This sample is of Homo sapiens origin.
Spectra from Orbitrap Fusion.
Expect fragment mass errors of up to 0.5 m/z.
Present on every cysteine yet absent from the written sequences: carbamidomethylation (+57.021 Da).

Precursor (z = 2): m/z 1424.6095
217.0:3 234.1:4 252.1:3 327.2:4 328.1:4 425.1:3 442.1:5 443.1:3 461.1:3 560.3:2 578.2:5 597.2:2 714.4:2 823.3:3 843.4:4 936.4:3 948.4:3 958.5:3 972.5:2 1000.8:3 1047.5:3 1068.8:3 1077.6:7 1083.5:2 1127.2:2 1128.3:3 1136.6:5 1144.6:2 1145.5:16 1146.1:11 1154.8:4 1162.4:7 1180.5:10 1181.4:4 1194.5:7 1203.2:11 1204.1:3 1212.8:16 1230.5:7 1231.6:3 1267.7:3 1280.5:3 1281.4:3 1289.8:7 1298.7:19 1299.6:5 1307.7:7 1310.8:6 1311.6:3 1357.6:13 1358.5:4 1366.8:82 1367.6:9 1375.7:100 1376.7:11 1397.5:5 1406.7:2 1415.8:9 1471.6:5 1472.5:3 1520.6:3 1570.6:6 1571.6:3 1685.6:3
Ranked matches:
- ESEDK(+8)PEIEDVGS(ph)DEEEEK(+8)K(+8)DGDK(+8) | 0.99
Modifications: a heavy SILAC label on K5, phosphorylation on S13, a heavy SILAC label on K19, a heavy SILAC label on K20 and a heavy SILAC label on K24 | Chemical formula: C86[13C]24H175N20[15N]8O56P | Monoisotopic mass: 2847.2012 Da | Matched intensity: 56% | Bonds covered: 12 of 23 | Protein match: Heat shock protein HSP 90-alpha (HSP90AA1, P07900) | Protein positions: 251-274 | Protein's organism: Homo sapiens | Observed mass: 2847.204 Da | Order not fixed by the main ion series: E1-S2, E3-D4, P6-E7, E9-D10, V11-D14, G22-K24
Annotation:
217.0 3 b2
234.1 4 ?
252.1 3 y2-H2O
327.2 4 y3
328.1 4 ?
425.1 3 y4-NH3
442.1 5 y4
443.1 3 ?
461.1 3 b4
560.3 2 y5-H2O
578.2 5 y5
597.2 2 b5
714.4 2 y6
823.3 3 b7
843.4 4 ?
936.4 3 b8
948.4 3 ?
958.5 3 ?
972.5 2 y8
1000.8 3 ?
1047.5 3 b9-H2O
1068.8 3 ?
1077.6 7 ?
1083.5 2 y9-H2O
1127.2 2 ?
1128.3 3 ?
1136.6 5 ?
1144.6 2 ?
1145.5 16 y20-H3PO4++
1146.1 11 ?
1154.8 4 ?
1162.4 7 b10-H2O
1180.5 10 b10
1181.4 4 b10 13C
1194.5 7 y20++
1203.2 11 y21-H3PO4++
1204.1 3 ?
1212.8 16 b21-H3PO4++
1230.5 7 y10
1231.6 3 y10 13C
1267.7 3 y22-H3PO4++
1280.5 3 ?
1281.4 3 ?
1289.8 7 ?
1298.7 19 b23-H3PO4++
1299.6 5 ?
1307.7 7 ?
1310.8 6 ?
1311.6 3 ?
1357.6 13 ?
1358.5 4 ?
1366.8 82 ?
1367.6 9 ?
1375.7 100 p-H3PO4++
1376.7 11 ?
1397.5 5 ?
1406.7 2 ?
1415.8 9 p-H2O++
1471.6 5 y13-H3PO4
1472.5 3 y13-H3PO4 13C
1520.6 3 b14-H3PO4
1570.6 6 y14-H3PO4
1571.6 3 y14-H3PO4 13C
1685.6 3 y15-H3PO4